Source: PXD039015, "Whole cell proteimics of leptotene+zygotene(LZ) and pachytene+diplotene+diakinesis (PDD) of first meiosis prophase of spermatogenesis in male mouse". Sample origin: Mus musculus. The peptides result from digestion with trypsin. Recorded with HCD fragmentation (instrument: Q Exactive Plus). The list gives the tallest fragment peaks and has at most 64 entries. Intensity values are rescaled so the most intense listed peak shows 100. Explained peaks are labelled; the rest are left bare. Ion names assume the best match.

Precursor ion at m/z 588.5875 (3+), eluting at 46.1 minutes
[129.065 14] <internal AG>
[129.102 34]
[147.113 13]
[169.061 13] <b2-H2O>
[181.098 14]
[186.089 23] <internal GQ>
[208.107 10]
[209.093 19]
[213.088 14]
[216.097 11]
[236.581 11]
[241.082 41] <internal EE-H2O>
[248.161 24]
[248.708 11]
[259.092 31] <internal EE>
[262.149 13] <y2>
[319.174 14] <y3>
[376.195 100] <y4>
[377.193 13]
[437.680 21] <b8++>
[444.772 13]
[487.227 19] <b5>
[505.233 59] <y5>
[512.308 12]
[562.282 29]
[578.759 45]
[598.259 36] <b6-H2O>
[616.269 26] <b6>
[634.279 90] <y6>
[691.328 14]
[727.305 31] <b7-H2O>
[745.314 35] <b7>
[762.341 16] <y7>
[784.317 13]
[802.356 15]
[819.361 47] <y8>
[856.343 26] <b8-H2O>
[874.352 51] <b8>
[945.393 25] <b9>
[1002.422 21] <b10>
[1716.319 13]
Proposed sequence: EGSRGEEEAGQEEGGSR (99%)
Error: +3.0 ppm
Bond coverage: 11 of 16
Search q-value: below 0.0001
Protein: E3 ubiquitin-protein ligase HUWE1 (Huwe1, Q7TMY8)
Organism: Mus musculus
Neutral mass: 1762.741 Da
Residues the ladder does not order: E1-G5, S16-R17